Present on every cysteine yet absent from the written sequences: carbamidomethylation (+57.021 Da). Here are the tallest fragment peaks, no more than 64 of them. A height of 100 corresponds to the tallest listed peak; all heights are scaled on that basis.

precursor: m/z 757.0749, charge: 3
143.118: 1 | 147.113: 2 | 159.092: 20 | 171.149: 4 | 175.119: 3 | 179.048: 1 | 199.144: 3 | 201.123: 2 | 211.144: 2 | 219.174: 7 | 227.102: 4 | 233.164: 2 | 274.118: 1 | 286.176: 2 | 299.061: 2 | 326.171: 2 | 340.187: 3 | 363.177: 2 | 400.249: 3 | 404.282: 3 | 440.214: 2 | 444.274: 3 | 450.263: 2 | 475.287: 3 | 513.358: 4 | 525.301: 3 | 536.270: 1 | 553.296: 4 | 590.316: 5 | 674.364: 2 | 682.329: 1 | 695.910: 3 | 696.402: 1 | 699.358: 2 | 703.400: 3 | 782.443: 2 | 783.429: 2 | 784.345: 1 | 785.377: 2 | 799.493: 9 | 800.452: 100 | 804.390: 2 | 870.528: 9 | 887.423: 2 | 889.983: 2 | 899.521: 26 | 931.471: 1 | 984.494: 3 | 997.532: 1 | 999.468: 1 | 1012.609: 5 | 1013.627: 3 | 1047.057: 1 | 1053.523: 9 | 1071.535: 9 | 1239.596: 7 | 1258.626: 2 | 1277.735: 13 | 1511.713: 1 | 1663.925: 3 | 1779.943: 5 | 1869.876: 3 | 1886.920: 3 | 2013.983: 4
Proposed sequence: VVSLNGELGDSWIVPLDNLTK (confidence 0.99)
PTMs: none | Formula: C102H165N25O33 | Bonds covered: 12 of 20 | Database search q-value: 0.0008 | Protein match: Podocalyxin (PODXL, O00592) | Residues: 527-547 | Protein's organism: Homo sapiens | Observed mass: 2268.203 Da | Stretches of unproven order: L4-E7, L8-D10, N18-T20
Fragment ions:
147.113 y1
159.092 imm. W
171.149 a2
199.144 b2
201.123 int. SL
211.144 int. PL
274.118 int. SW
286.176 b3
326.171 int. PLD
440.214 int. PLDN
450.263 y8^2
475.287 y4
553.296 b6-17
590.316 y5
699.358 b7
703.400 y6
782.443 y7-18
783.429 y7-17
800.452 y7
899.521 y8
984.494 b10
1012.609 y9
1053.523 b11-18
1071.535 b11
1239.596 b12-18

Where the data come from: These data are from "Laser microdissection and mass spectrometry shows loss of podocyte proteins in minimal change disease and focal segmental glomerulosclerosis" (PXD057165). The specimen is from Homo sapiens. Sample details: material: kidney glomeruli (laser-microdissected, FFPE biopsy); clinical group: membranous nephropathy. Proteins were subjected to digestion with trypsin. Instrument of acquisition: Q Exactive.